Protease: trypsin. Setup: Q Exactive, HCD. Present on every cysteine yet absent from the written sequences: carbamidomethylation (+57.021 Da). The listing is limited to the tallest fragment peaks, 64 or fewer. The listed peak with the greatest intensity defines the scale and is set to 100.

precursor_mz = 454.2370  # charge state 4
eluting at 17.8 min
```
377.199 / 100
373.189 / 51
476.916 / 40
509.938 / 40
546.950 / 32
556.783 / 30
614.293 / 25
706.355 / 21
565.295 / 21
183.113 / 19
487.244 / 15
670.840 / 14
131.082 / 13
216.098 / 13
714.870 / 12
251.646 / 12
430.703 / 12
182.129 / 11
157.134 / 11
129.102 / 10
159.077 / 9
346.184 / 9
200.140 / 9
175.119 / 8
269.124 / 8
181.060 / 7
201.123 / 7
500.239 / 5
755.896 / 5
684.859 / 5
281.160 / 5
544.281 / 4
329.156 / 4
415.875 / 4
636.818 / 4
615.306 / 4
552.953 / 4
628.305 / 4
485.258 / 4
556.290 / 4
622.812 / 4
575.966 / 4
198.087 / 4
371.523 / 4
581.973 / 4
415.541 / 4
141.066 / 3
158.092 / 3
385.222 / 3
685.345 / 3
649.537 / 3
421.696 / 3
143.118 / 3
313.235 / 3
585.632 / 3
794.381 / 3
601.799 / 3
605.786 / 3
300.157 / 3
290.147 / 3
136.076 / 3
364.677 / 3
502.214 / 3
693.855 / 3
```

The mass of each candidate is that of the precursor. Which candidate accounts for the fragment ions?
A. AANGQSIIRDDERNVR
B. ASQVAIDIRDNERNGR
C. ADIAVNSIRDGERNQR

ASQVAIDIRDNERNGR, choice B.

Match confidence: confident
Peak labels: [(131.082, "a2"), (141.066, "b2-H2O"), (158.092, "y1-NH3"), (159.077, "b2"), (175.119, "y1"), (198.087, "int(SQ-H2O)"), (216.098, "int(SQ)"), (251.646, "y4^2+"), (269.124, "b3-H2O"), (300.157, "int(AID)"), (329.156, "y3-NH3"), (346.184, "y3"), (364.677, "y6-NH3^2+"), (373.189, "y6^2+"), (377.199, "y9^3+"), (385.222, "int(DIR)"), (415.541, "y10^3+"), (415.875, "y10^3+ 13C"), (421.696, "y7-H2O^2+"), (430.703, "y7^2+"), (476.916, "y12^3+"), (485.258, "y4-NH3"), (500.239, "y8-NH3^2+"), (509.938, "y13^3+"), (556.290, "y9-H2O^2+"), (556.783, "y9-NH3^2+"), (565.295, "y9^2+"), (622.812, "y10^2+"), (670.840, "y11-NH3^2+"), (706.355, "y12-NH3^2+"), (714.870, "y12^2+"), (755.896, "y13-NH3^2+")]